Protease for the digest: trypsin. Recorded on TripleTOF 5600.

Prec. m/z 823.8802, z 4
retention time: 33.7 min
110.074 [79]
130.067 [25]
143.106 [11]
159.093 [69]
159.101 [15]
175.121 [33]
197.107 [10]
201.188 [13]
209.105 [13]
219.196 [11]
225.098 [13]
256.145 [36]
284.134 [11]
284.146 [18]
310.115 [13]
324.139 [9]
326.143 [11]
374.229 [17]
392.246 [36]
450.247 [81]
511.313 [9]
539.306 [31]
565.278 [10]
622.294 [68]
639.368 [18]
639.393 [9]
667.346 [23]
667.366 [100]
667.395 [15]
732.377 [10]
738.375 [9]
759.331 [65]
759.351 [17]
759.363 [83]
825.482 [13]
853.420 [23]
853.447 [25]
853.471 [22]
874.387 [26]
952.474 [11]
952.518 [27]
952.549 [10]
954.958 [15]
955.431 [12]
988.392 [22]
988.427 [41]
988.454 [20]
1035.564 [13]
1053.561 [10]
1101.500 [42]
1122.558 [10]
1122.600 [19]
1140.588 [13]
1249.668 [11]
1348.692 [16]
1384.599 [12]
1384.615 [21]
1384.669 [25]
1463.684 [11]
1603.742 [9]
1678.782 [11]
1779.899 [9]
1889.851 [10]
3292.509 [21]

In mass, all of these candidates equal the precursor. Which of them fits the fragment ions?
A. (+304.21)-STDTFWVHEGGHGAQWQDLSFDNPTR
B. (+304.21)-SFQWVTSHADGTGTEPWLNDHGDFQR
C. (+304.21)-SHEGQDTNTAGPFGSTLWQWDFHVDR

Choose B, (+304.21)-SFQWVTSHADGTGTEPWLNDHGDFQR. b and y ion matches: 2 for A, 20 for B and 2 for C.

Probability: 99%
Assignments:
- y1, 175.121
- y3, 450.247
- y4, 565.278
- y5, 622.294
- y6, 759.351
- y7, 874.387
- y8, 988.427
- y9, 1101.500
- y11, 1384.615
- b1, 392.246
- b2, 539.306
- b3, 667.366
- b4, 853.447
- b5, 952.518
- b6, 1053.561
- b7, 1140.588
- b9, 1348.692
- b10^2, 732.377
- b13, 1678.782
- b15^2, 954.958
- b6-H2O, 1035.564
- b7-H2O, 1122.600
- a2, 511.313
- a3, 639.368
- prec, 3292.509
- internal HA, 209.105
- internal SH, 225.098
- internal DHG, 310.115
- internal TSH, 326.143
- immonium H, 110.074
- immonium W, 159.093